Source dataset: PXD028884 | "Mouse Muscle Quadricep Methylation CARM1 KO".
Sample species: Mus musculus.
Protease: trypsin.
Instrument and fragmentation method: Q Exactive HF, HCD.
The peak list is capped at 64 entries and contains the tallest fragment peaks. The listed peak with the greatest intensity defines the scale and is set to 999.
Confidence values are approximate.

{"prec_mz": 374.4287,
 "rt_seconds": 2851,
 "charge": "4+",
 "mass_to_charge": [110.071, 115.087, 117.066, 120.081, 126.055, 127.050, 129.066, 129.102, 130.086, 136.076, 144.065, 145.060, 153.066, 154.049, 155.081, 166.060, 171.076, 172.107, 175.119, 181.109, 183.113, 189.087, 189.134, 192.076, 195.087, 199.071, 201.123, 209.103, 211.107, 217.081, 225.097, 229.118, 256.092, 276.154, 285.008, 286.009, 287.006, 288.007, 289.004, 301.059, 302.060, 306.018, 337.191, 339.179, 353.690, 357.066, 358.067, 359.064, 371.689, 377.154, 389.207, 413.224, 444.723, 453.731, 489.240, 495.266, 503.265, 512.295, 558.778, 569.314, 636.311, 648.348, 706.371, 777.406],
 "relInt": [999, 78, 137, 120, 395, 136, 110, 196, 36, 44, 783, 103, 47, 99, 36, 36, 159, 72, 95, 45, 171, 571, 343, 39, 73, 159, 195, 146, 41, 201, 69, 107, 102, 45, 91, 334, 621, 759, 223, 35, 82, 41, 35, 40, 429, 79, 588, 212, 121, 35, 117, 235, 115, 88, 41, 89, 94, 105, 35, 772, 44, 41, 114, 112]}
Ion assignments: y1 +R[Methyl] at 189.134 | y3 +SH at 413.224 | y4 +V at 512.295 | y5 +G at 569.314 | y6 +H at 706.371 | y6++ at 353.690 | y7 +A at 777.406 | y7++ at 389.207 | y8++ +E at 453.731 | y9++ +V at 503.265 | b2 +DT at 217.081 | y1-NH3 at 172.107 | y4-NH3 at 495.266 | y5-H2O++ at 276.154 | y8-H2O++ at 444.723 | y10-H2O++ at 558.778 | b2-H2O at 199.071 | b3-H2O at 256.092 | a2 at 189.087 | internal GS-CO at 117.066 | internal GS-H2O at 127.050 | internal GS at 145.060 | internal AH-CO at 181.109 | internal HG at 195.087 | internal EV-CO at 201.123 | internal AH at 209.103 | internal EV-H2O at 211.107 | internal SH at 225.097 | internal EV at 229.118 | Imm-H at 110.071
Potential peptides:
1. DTGSEVEAHGVSHR[Methyl], 0.90
Mass error: -0.1 ppm | Explained intensity: 50% | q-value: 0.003 | Organism: Mus musculus | Precursor neutral mass: 1493.686 Da